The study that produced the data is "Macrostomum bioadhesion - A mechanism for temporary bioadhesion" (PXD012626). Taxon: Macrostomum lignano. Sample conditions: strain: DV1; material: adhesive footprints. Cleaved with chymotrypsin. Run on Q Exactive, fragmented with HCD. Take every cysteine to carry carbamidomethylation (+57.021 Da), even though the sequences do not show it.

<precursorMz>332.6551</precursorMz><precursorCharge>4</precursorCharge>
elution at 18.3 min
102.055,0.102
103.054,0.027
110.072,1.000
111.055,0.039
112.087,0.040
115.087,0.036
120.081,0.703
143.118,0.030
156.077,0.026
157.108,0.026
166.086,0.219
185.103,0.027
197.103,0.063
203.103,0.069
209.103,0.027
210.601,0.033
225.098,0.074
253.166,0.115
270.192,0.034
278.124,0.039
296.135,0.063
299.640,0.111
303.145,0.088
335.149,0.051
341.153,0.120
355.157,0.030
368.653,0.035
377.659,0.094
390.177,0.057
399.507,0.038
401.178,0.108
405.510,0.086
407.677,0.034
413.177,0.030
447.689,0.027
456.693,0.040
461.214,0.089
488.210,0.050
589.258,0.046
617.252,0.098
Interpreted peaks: 166.086 y(1), 303.145 y(2), 390.177 y(3), 461.214 y(4), 299.640 y(5)^2, 407.677 y(7)^2, 405.510 y(10)^3, 270.192 b(2), 355.157 y(6)-18^2, 253.166 b(2)-17, 197.103 int(SH-28), 209.103 int(HA), 225.098 int(SH), 278.124 int(HAS-18), 296.135 int(HAS), 401.178 int(RED), 488.210 int(REDS), 102.055 imm E, 110.072 imm H, 112.087 imm R-17, 120.081 imm F
Best match: IREDSEHASHF
How sure: 99%
Modified residues: none; Theoretical neutral mass: 1326.5953 Da; Precursor mass error: -3.0 ppm; Bonds covered: 8 of 10; Observed mass: 1326.591 Da